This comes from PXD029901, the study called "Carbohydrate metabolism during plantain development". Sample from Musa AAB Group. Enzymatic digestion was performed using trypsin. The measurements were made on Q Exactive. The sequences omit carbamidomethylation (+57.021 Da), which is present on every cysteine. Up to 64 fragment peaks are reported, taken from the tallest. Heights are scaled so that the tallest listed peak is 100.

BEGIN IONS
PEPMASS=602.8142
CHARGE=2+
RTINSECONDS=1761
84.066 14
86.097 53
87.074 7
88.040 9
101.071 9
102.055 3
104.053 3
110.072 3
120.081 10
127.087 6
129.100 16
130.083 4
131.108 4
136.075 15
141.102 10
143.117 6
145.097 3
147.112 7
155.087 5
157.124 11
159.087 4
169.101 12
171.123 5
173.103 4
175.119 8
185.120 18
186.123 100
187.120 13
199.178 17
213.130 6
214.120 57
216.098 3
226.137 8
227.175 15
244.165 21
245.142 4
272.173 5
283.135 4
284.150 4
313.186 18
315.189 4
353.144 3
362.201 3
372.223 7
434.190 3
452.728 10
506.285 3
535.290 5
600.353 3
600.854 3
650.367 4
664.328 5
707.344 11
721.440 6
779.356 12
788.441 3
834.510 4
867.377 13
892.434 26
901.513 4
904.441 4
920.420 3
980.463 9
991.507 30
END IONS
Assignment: NVVLDEYGAPK, 0.99
Monoisotopic mass: 1203.6136 Da | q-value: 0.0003 | Measured neutral mass: 1203.614 Da
Labelled peaks: 147.112 y1+; 244.165 y2+; 372.223 y4+; 535.290 y5+; 664.328 y6+; 779.356 y7+; 892.434 y8+; 991.507 y9+; 214.120 b2+; 313.186 b3+; 186.123 a2+; 86.097 imm L/I; 88.040 imm D; 102.055 imm E; 136.075 imm Y